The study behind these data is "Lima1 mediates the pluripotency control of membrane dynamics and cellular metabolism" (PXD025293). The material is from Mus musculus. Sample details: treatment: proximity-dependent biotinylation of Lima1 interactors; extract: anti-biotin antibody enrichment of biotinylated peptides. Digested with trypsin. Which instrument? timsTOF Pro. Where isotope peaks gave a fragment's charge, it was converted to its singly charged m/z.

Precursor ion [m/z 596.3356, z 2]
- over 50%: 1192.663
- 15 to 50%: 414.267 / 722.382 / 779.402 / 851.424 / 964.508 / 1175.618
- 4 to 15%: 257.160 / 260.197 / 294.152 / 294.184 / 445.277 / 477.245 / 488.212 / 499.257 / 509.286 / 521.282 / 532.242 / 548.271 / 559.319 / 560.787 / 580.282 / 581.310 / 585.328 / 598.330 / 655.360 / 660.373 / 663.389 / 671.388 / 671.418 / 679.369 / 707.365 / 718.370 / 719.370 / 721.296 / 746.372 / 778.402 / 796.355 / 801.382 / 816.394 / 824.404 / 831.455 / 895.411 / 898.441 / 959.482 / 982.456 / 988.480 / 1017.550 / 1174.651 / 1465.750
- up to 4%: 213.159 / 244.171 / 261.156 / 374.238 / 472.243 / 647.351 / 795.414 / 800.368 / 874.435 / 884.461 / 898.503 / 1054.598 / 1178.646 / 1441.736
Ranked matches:
  HGVQVWAPGLK, probability 90%
PTMs: none | Molecular formula: C56H86N16O13 | Error: +0.5 ppm | Bond coverage: 6 of 10 | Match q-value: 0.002 | Stretches of unproven order: G2-V3, Q4-V5, P8-G9, L10-K11
Fragment ions: 260.197: y2 | 294.152: b3 | 414.267: y4 | 521.282: b5 | 671.388: y6 | 679.369: a6 | 707.365: b6 | 778.402: b7 | 898.503: y8 | 1054.598: y10